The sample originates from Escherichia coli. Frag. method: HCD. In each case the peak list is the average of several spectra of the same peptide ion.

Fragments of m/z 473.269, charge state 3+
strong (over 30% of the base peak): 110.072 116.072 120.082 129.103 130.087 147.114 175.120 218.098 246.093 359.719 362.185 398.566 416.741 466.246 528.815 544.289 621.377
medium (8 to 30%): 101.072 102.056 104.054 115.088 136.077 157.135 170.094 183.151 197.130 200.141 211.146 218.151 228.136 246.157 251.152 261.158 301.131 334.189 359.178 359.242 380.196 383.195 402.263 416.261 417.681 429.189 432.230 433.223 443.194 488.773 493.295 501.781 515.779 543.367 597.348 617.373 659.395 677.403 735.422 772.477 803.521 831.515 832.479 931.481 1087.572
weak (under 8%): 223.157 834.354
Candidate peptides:
- Q(pyro)IHALRDNVGLAK (prob. 99%)
Modifications: cyclisation to pyroglutamate on Q1
Calculated monoisotopic mass: 1416.7837 Da
Share of listed intensity explained: 44%
Bond coverage: 8 of 12
Taxon: Escherichia coli
Explained peaks: [(110.07, "immonium H"), (129.10, "y1-H2O"), (130.09, "y1-NH3"), (147.11, "y1"), (197.13, "a2"), (200.14, "y2-H2O"), (218.15, "y2"), (334.19, "a3"), (362.19, "b3"), (398.57, "y11+++"), (433.22, "b4"), (466.25, "b8++"), (493.30, "y9++"), (515.78, "b9++"), (528.82, "y10++"), (544.29, "b10++"), (597.35, "y11++"), (931.48, "b8"), (1087.57, "b10")]